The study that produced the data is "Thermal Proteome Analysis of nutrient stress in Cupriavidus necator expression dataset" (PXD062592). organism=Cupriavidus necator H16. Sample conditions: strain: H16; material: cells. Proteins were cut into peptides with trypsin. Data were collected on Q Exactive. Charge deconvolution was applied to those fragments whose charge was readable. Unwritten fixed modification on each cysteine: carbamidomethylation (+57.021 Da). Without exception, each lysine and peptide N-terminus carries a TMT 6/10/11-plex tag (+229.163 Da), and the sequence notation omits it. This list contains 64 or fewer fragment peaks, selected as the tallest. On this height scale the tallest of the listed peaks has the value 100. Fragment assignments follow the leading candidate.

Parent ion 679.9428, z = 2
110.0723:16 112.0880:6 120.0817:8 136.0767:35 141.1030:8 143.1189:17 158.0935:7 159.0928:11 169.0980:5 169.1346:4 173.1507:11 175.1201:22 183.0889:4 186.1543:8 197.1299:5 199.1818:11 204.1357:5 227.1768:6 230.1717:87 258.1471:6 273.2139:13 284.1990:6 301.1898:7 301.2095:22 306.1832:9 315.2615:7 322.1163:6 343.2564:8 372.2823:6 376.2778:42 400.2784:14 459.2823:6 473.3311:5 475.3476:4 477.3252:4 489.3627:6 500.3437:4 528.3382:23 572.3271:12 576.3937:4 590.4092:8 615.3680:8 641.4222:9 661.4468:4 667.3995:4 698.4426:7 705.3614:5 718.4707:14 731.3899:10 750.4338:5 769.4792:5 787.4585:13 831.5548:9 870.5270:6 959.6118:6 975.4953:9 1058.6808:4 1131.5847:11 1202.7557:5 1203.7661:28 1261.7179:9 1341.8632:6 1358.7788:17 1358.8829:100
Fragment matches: 376.2778: y(1)+ +K, 489.3627: y(2)+ +L, 590.4092: y(3)+ +T, 661.4468: y(4)+ +A, 718.4707: y(5)+ +G, 831.5548: y(6)+ +L, 959.6118: y(7)+ +Q, 1058.6808: y(8)+ +V, 301.2095: b(1)+ +A, 400.2784: b(2)+ +V, 528.3382: b(3)+ +Q, 641.4222: b(4)+ +L, 698.4426: b(5)+ +G, 769.4792: b(6)+ +A, 870.5270: b(7)+ +T, 273.2139: a(1)+, 372.2823: a(2)+, 500.3437: a(3)+, 1358.8829: prec+, 230.1717: tag ion
Peptide call: AVQLGATLK (near certain, 99%)
Monoisotopic mass: 1357.8699 Da | Error: +0.9 ppm | Explained intensity: 49% | Protein match: Heat shock protein 33 (HSP33) (H16_A1191, Q0KCD9) | Protein positions: 219-227 | Species: Cupriavidus necator | Residues whose order the peaks leave open: none